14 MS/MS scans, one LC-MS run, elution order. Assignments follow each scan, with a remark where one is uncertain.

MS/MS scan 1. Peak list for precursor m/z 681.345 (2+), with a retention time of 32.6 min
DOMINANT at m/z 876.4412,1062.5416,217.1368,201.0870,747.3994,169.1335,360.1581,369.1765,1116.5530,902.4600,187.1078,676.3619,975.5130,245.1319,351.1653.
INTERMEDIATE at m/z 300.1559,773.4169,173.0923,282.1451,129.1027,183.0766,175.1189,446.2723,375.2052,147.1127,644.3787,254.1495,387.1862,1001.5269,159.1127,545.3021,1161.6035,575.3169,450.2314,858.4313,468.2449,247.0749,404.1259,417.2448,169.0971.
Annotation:
m/z 147.1127: y1+
m/z 417.2448: y4+
m/z 545.3021: y5+
m/z 644.3787: y6+
m/z 773.4169: y7+
m/z 902.4600: y8+
m/z 1001.5269: y9+
m/z 1116.5530: y10+
m/z 245.1319: b2+
m/z 360.1581: b3+
m/z 129.1027: y1-H2O+
m/z 217.1368: a2+
ID: IMDVEEVQQAAK via the M+1 peak
Match confidence: very high, 99%
Lower-ranked matches: none
Chemical formula: C57H97N15O21S
Intensity explained: 30%

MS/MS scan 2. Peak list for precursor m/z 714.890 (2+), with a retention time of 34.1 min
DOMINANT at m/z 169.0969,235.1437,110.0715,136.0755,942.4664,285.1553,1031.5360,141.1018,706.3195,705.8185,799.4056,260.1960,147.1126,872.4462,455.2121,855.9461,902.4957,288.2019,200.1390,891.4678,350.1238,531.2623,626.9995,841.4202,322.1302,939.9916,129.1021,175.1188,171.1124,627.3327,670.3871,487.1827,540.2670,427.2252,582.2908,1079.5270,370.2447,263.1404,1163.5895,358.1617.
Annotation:
m/z 147.1126: y1+
m/z 260.1960: y2+
m/z 902.4957: y8+
m/z 1031.5360: y9+
m/z 171.1124: b2+
m/z 285.1553: b3+
m/z 129.1021: y1-H2O+
ID: VANIEEQTVNAIK
Match confidence: very high, 99%
Lower-ranked matches: none
Chemical formula: C61H105N17O22
Intensity explained: 19%

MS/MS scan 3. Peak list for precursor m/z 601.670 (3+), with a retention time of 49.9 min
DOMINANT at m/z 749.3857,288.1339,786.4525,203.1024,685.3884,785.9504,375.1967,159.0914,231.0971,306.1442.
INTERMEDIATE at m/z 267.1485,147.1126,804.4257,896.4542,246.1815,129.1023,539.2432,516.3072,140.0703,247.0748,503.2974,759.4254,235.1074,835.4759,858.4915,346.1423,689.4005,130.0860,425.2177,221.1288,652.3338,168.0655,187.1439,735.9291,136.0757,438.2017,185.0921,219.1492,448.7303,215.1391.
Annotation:
m/z 147.1126: y1+
m/z 246.1815: y2+
m/z 503.2974: y4+
m/z 689.4005: y6+
m/z 804.4257: y7+
m/z 785.9504: y14++
m/z 231.0971: b2+
m/z 129.1023: y1-H2O+
m/z 130.0860: y1-NH3+
m/z 203.1024: a2+
m/z 159.0914: imm W
m/z 786.4525: y14++ isotope
ID: TETLRPLSVDSVAWVK via the M+2 peak
Match confidence: high, 90%
Lower-ranked matches: none
Chemical formula: C81H133N21O25
Intensity explained: 36%

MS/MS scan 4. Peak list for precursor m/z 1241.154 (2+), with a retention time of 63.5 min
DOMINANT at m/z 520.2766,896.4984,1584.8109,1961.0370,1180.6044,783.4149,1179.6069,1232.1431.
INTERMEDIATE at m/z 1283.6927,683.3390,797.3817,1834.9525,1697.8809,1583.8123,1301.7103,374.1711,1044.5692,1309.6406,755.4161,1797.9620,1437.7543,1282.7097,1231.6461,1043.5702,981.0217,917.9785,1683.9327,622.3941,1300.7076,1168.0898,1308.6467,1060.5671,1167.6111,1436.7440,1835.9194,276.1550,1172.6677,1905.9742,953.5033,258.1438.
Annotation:
m/z 276.1550: y2+
m/z 520.2766: y4+
m/z 683.3390: y5+
m/z 1180.6044: y10+
m/z 1309.6406: y11+
m/z 1437.7543: y12+
m/z 1584.8109: y13+
m/z 1697.8809: y14+
m/z 1834.9525: y15+
m/z 917.9785: y15++
m/z 1905.9742: y16+
m/z 953.5033: y16++
m/z 1060.5671: y18++
m/z 783.4149: b8+
m/z 896.4984: b9+
m/z 1043.5702: b10+
m/z 1300.7076: b12+
m/z 1797.9620: b17+
m/z 1961.0370: b18+
m/z 981.0217: b18++
m/z 1167.6111: b21++
m/z 258.1438: y2-H2O+
m/z 1282.7097: b12-H2O+
m/z 1283.6927: b12-NH3+
m/z 1231.6461: parent-H2O++
m/z 1232.1431: parent-NH3++
m/z 374.1711: PFE internal
m/z 1044.5692: b10+ isotope
m/z 1301.7103: b12+ isotope
ID: GFGVTLAHIFKEPATIN(+0.98)YPFEK via the M+1 peak
Match confidence: high, 90%
Lower-ranked matches: none
Chemical formula: C119H174N26O32
Intensity explained: 80%

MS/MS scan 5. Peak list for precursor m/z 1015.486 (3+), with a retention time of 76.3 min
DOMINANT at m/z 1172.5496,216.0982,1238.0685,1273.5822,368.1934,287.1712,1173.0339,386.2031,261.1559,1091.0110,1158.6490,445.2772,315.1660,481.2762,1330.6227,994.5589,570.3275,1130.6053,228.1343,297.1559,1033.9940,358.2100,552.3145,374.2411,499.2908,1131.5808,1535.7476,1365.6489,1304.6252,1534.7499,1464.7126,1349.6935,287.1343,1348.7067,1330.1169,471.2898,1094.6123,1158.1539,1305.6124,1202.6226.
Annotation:
m/z 261.1559: y2+
m/z 374.2411: y3+
m/z 445.2772: y4+
m/z 1131.5808: y10+
m/z 1202.6226: y11+
m/z 1349.6935: y12+
m/z 1464.7126: y13+
m/z 1535.7476: y14+
m/z 1033.9940: y19++
m/z 1091.0110: y20++
m/z 1172.5496: y21++
m/z 1238.0685: y22++
m/z 1273.5822: y23++
m/z 1330.1169: y24++
m/z 1365.6489: y25++
m/z 216.0982: b3+
m/z 315.1660: b4+
m/z 386.2031: b5+
m/z 499.2908: b6+
m/z 570.3275: b7+
m/z 297.1559: b4-H2O+
m/z 368.1934: b5-H2O+
m/z 481.2762: b6-H2O+
m/z 552.3145: b7-H2O+
m/z 287.1712: a4+
m/z 358.2100: a5+
m/z 228.1343: LN internal
m/z 1330.6227: y24++ isotope
ID: SAGVALAMYNTDDSIADFAHSSFQ(+0.98)VALNK
Match confidence: high, 90%
Lower-ranked matches: none
Chemical formula: C133H202N34O46S
Intensity explained: 77%

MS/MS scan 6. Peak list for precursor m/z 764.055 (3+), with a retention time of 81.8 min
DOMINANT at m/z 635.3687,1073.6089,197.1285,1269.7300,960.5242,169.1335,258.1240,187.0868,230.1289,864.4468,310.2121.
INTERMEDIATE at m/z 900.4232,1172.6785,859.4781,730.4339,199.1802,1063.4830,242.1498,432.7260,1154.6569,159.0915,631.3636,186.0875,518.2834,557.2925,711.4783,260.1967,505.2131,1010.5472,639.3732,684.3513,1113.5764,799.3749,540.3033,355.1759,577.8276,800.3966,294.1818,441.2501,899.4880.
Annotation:
m/z 294.1818: y2+
m/z 441.2501: y3+
m/z 684.3513: y5+
m/z 799.3749: y6+
m/z 900.4232: y7+
m/z 1063.4830: y8+
m/z 242.1498: b2+
m/z 557.2925: b5+
m/z 899.4880: b8+
m/z 1113.5764: b10+
m/z 159.0915: imm W
ID: IQDSIKDVVDLYTDGWFFK via the M+1 peak
Match confidence: high, 90%
Lower-ranked matches: none
Chemical formula: C108H157N23O32
Intensity explained: 13%

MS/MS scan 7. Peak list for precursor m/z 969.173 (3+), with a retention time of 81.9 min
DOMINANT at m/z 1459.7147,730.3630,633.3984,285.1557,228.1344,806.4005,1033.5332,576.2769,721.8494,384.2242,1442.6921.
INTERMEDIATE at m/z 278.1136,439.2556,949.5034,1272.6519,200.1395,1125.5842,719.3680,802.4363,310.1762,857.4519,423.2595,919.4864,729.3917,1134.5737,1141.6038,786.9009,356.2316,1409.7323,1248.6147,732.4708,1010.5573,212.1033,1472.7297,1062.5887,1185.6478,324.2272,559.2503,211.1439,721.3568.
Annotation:
m/z 719.3680: y6+
m/z 806.4005: y7+
m/z 919.4864: y8+
m/z 1033.5332: y9+
m/z 1134.5737: y10+
m/z 1248.6147: y11+
m/z 1459.7147: y13+
m/z 730.3630: y13++
m/z 786.9009: y14++
m/z 228.1344: b2+
m/z 285.1557: b3+
m/z 384.2242: b4+
m/z 1185.6478: b11+
m/z 1442.6921: y13-NH3+
m/z 721.3568: y13-H2O++
m/z 721.8494: y13-NH3++
m/z 200.1395: a2+
m/z 356.2316: a4+
m/z 211.1439: IP internal
m/z 212.1033: PN internal
m/z 439.2556: PVLE internal
ID: NLGVPVLESYLFIPNNTNLSSQESIR via the M+1 peak
Match confidence: high, 90%
Lower-ranked matches: none
Chemical formula: C129H206N34O42
Intensity explained: 64%

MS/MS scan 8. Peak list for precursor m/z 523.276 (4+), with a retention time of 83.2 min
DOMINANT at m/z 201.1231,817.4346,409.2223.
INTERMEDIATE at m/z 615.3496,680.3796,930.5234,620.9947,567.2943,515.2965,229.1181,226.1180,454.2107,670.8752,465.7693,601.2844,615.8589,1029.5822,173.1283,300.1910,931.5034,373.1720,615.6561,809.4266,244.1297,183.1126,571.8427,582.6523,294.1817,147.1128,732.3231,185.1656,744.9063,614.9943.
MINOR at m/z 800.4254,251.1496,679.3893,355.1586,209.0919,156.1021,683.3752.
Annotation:
m/z 147.1128: y1+
m/z 294.1817: y2+
m/z 454.2107: y3+
m/z 567.2943: y4+
m/z 680.3796: y5+
m/z 817.4346: y6+
m/z 409.2223: y6++
m/z 930.5234: y7+
m/z 465.7693: y7++
m/z 1029.5822: y8+
m/z 515.2965: y8++
m/z 571.8427: y9++
m/z 615.3496: y10++
m/z 679.3893: y11++
m/z 744.9063: y12++
m/z 809.4266: y13++
m/z 582.6523: y14+++
m/z 620.9947: y15+++
m/z 229.1181: b2+
m/z 601.2844: b5+
m/z 732.3231: b6+
m/z 670.8752: y11-NH3++
m/z 201.1231: a2+
m/z 244.1297: DK internal
m/z 251.1496: IH internal
m/z 300.1910: SLV internal
m/z 355.1586: DKE-H2O internal
m/z 373.1720: DKE internal
ID: DLDKEMQSLVIHLLC(+57.02)FK via the M+1 peak
Match confidence: very high, 99%
Lower-ranked matches: none
Chemical formula: C93H153N23O27S2
Intensity explained: 84%

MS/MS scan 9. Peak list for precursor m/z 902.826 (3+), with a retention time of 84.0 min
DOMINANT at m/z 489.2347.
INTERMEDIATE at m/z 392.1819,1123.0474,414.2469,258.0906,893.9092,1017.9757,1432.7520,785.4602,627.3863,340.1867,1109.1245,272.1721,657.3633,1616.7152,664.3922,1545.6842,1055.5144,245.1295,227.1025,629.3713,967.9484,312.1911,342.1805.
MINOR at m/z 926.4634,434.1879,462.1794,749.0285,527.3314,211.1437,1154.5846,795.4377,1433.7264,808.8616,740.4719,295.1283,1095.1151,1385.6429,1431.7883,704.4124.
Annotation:
m/z 295.1283: y2+
m/z 392.1819: y3+
m/z 489.2347: y4+
m/z 627.3863: b6+
m/z 740.4719: b7+
m/z 1431.7883: b13+
m/z 211.1437: LP internal
m/z 227.1025: PE internal
m/z 245.1295: PF internal
m/z 340.1867: PEL internal
m/z 342.1805: PPF internal
m/z 657.3633: PELFGL internal
ID: KNATLVLDSLTQFKPELFGLPPFE via the M+2 peak
Match confidence: high, 90%
Lower-ranked matches: none
Chemical formula: C128H198N28O36
Intensity explained: 51%

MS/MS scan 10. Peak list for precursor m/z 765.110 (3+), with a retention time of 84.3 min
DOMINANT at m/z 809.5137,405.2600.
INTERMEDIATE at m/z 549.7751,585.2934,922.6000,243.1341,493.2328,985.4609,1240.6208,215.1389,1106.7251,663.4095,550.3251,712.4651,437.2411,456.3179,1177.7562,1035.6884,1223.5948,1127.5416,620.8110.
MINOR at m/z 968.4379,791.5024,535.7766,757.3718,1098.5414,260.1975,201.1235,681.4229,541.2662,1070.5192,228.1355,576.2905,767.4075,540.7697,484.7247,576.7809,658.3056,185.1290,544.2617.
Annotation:
m/z 260.1975: y2+
m/z 456.3179: y4+
ID: NTLGELNANLTLNIEIIPVIK via the M+1 peak
Match confidence: very low, 30%
Lower-ranked matches: none

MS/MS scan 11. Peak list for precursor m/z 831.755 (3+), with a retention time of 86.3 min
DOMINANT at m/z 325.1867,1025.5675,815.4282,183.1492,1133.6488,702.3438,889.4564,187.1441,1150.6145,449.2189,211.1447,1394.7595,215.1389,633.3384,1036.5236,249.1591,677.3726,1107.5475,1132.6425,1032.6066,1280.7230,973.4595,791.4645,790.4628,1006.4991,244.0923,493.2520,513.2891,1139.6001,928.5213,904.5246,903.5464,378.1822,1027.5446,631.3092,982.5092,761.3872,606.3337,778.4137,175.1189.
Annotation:
m/z 631.3092: y5+
m/z 702.3438: y6+
m/z 815.4282: y7+
m/z 928.5213: y8+
m/z 1025.5675: y9+
m/z 513.2891: y9++
m/z 1139.6001: y10+
m/z 249.1591: a2+
m/z 325.1867: PLN internal
ID: LYTFLEC(+57.02)DTPLNPLLASYFSK via the M+1 peak
Match confidence: high, 90%
Lower-ranked matches: none
Chemical formula: C117H174N24O34S
Intensity explained: 28%

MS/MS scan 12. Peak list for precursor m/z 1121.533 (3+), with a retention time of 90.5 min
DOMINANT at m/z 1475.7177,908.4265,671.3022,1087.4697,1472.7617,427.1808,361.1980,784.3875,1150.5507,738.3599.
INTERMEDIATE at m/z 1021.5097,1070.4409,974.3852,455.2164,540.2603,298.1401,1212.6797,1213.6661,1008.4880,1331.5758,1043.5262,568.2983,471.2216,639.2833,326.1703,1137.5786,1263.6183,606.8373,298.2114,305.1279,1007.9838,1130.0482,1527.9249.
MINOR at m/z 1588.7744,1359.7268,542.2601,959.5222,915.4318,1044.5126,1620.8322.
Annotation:
m/z 361.1980: y2+
m/z 908.4265: y7+
m/z 1021.5097: y8+
m/z 1150.5507: y9+
m/z 1263.6183: y10+
m/z 1475.7177: y12+
m/z 738.3599: y12++
m/z 1007.9838: y17++
m/z 974.3852: b8+
m/z 1087.4697: b9+
m/z 1070.4409: b9-NH3+
m/z 298.1401: PEA internal
m/z 326.1703: IPD internal
m/z 427.1808: PEAE internal
m/z 471.2216: DLQN internal
m/z 568.2983: PDIEL internal
m/z 1008.4880: y17++ isotope
ID: MDLQNENEIP(+15.99)FPEAEIPDIELPTSFDWR via the M+1 peak
Match confidence: low, 60%
Lower-ranked matches: M(+15.99)DLQNENEIPFPEAEIPDIELPTSFDWR via the M+1 peak, very low, 15%; MDLQNENEIPFP(+15.99)EAEIPDIELPTSFDWR via the M+1 peak, very low, 15%

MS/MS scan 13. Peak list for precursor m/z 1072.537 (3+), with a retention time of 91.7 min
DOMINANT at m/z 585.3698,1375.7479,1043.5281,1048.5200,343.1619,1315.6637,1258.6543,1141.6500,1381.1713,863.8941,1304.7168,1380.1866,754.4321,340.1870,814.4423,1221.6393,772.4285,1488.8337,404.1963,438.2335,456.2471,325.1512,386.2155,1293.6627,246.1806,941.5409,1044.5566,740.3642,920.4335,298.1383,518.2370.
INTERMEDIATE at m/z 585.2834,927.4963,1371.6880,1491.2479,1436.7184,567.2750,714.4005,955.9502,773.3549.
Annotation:
m/z 246.1806: y2+
m/z 585.3698: y5+
m/z 714.4005: y6+
m/z 941.5409: y8+
m/z 1141.6500: y10+
m/z 1304.7168: y11+
m/z 1375.7479: y12+
m/z 1488.8337: y13+
m/z 1043.5281: y18++
m/z 1221.6393: y22++
m/z 1315.6637: y24++
m/z 1380.1866: y25++
m/z 1436.7184: y26++
m/z 343.1619: b4+
m/z 456.2471: b5+
m/z 585.2834: b6+
m/z 773.3549: b8+
m/z 863.8941: b17++
m/z 920.4335: b18++
m/z 955.9502: b19++
m/z 1371.6880: y25-NH3++
m/z 325.1512: b4-H2O+
m/z 438.2335: b5-H2O+
m/z 567.2750: b6-H2O+
m/z 340.1870: LEP internal
ID: SPGTLEGMGAVESIMEHIAYSLNLEPIEVK via the M+1 peak
Match confidence: high, 90%
Lower-ranked matches: none
Chemical formula: C141H228N34O47S2
Intensity explained: 66%

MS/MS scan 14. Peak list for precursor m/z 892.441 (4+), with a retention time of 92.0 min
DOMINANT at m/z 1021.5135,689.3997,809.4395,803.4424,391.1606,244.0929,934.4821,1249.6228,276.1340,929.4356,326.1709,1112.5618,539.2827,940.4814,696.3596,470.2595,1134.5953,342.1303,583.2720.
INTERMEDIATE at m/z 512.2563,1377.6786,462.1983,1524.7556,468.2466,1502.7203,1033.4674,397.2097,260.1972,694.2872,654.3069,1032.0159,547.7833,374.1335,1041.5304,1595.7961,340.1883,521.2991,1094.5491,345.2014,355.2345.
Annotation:
m/z 260.1972: y2+
m/z 689.3997: y6+
m/z 345.2014: y6++
m/z 803.4424: y7+
m/z 934.4821: y8+
m/z 1021.5135: y9+
m/z 1134.5953: y10+
m/z 1249.6228: y11+
m/z 1377.6786: y12+
m/z 1524.7556: y13+
m/z 1595.7961: y14+
m/z 1032.0159: y19++
m/z 355.2345: b3+
m/z 470.2595: b4+
m/z 696.3596: b6+
m/z 809.4395: b7+
m/z 940.4814: b8+
m/z 1041.5304: b9+
m/z 1112.5618: b10+
m/z 1502.7203: b13+
m/z 1094.5491: b10-H2O+
m/z 244.0929: QD internal
m/z 276.1340: FQ internal
m/z 326.1709: PEV internal
m/z 340.1883: PEI internal
m/z 342.1303: DPE internal
m/z 391.1606: FQD internal
m/z 397.2097: PEVA internal
m/z 462.1983: AFQD internal
m/z 468.2466: PEVAA internal
m/z 539.2827: PEVAAA internal
ID: LLQDPEIMTAFQDPEVAAAFQDISMNPANFIK via the M+2 peak
Match confidence: very high, 98%
Lower-ranked matches: none
Chemical formula: C160H246N38O50S2
Intensity explained: 85%

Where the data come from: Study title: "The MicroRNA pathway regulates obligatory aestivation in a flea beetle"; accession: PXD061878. The sample is from Psylliodes chrysocephalus. Recorded for this sample: material: whole body, adult females (pool of 4). The proteins had been digested by trypsin. Which instrument and fragmentation? Q Exactive and HCD.